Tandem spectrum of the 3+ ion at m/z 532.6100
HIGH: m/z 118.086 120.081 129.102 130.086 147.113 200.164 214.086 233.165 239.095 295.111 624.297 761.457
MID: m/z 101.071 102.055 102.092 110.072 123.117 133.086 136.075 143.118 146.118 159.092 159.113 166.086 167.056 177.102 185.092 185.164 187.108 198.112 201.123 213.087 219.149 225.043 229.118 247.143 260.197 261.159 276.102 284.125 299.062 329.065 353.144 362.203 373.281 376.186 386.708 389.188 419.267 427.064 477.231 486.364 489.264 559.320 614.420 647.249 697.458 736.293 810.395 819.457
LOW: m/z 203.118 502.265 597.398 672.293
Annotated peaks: y1 +K 147.11, y2 +L 260.20, y3 +L 373.28, y4 +L 486.36, y5 +Q 614.42, y6 +M[Oxidation] 761.46, b2 +FM[Oxidation] 295.11, b7 736.29, y1-H2O 129.10, y1-NH3 130.09, y5-NH3 597.40, y6-CH4SO 697.46, b6-H2O 647.25, b7-CH4SO 672.29, internal PDA 284.13, internal M[Oxidation]QL 389.19, internal M[Oxidation]QLL 502.27, imm. Q 101.07, imm. F 120.08
Candidate sequences:
* FM[Oxidation]PDASAVM[Oxidation]QLLLK (prob. 99%)
Formula: C71H118N16O21S2; Precursor mass error: -1.1 ppm; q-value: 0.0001; Protein match: Importin-5 (kpnb3, B8JHR9); Position in protein: 569-582; Species: Danio rerio

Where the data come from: organism=Danio rerio. Recorded for this sample: material: larval heads. Proteolytic enzyme: trypsin. The peptides were measured on Q Exactive. Charge deconvolution was applied to those fragments whose charge was readable.